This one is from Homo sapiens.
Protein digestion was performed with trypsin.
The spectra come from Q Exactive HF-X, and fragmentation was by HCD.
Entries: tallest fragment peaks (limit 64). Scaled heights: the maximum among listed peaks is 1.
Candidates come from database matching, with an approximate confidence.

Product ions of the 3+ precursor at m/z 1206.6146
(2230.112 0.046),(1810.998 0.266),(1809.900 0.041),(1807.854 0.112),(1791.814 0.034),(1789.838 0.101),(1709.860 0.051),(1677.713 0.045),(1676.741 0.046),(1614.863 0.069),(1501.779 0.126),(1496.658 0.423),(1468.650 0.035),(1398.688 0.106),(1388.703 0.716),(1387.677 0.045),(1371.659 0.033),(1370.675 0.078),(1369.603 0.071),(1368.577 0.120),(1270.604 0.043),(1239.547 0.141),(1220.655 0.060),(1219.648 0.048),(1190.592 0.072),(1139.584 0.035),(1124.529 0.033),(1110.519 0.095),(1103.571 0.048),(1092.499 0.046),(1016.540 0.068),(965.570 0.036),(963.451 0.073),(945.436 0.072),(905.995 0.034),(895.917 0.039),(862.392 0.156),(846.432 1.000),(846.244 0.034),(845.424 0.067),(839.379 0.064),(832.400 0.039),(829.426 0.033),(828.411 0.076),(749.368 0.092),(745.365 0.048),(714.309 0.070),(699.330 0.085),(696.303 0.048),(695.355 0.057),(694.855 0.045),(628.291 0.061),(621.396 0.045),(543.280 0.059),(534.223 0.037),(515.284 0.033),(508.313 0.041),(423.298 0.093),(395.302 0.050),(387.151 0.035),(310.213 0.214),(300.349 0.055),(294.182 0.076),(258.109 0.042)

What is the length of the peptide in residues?
The peptide is 32 residues long.

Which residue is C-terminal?
Lysine [K].

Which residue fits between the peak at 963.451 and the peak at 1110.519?
Observed difference: 147.068. Matching residue: phenylalanine (F). Residue mass: 147.068.

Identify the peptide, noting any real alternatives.
R(+6)GS(ph)LQAYTFEEQPTLPVLLPTSSGLPPGWEEK(+4)
Assignment confidence: 0.99

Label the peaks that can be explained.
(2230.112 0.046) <b19>,(1810.998 0.266) <y17>,(1809.900 0.041) <?>,(1807.854 0.112) <b15>,(1791.814 0.034) <?>,(1789.838 0.101) <b15-18>,(1709.860 0.051) <b15-98>,(1677.713 0.045) <b14-17>,(1676.741 0.046) <b14-18>,(1614.863 0.069) <y15>,(1501.779 0.126) <y14>,(1496.658 0.423) <b12>,(1468.650 0.035) <a12>,(1398.688 0.106) <b12-98>,(1388.703 0.716) <y13>,(1387.677 0.045) <?>,(1371.659 0.033) <y13-17>,(1370.675 0.078) <y13-18>,(1369.603 0.071) <?>,(1368.577 0.120) <b11>,(1270.604 0.043) <b11-98>,(1239.547 0.141) <b10>,(1220.655 0.060) <?>,(1219.648 0.048) <?>,(1190.592 0.072) <y11>,(1139.584 0.035) <?>,(1124.529 0.033) <?>,(1110.519 0.095) <b9>,(1103.571 0.048) <y10>,(1092.499 0.046) <b9-18>,(1016.540 0.068) <y9>,(965.570 0.036) <?>,(963.451 0.073) <b8>,(945.436 0.072) <b8-18>,(905.995 0.034) <y17(2+)>,(895.917 0.039) <b15-17(2+)>,(862.392 0.156) <b7>,(846.432 1.000) <y7>,(846.244 0.034) <?>,(845.424 0.067) <?>,(839.379 0.064) <b14-17(2+)>,(832.400 0.039) <?>,(829.426 0.033) <?>,(828.411 0.076) <y7-18>,(749.368 0.092) <y6>,(745.365 0.048) <?>,(714.309 0.070) <?>,(699.330 0.085) <b6>,(696.303 0.048) <internal PPGWEE>,(695.355 0.057) <y13(2+) M+1>,(694.855 0.045) <y13(2+)>,(628.291 0.061) <b5>,(621.396 0.045) <internal PTLPVL>,(543.280 0.059) <y10-18(2+)>,(534.223 0.037) <internal FEEQ>,(515.284 0.033) <?>,(508.313 0.041) <internal PTLPV>,(423.298 0.093) <internal LPVL>,(395.302 0.050) <?>,(387.151 0.035) <b3>,(310.213 0.214) <internal LPV>,(300.349 0.055) <?>,(294.182 0.076) <?>,(258.109 0.042) <internal EQ>

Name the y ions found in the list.
y6, y7, y9, y10, y11, y13, y14, y15 and y17.

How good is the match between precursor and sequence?
The calculated m/z comes out at 1206.6106, for an error of +3.3 ppm.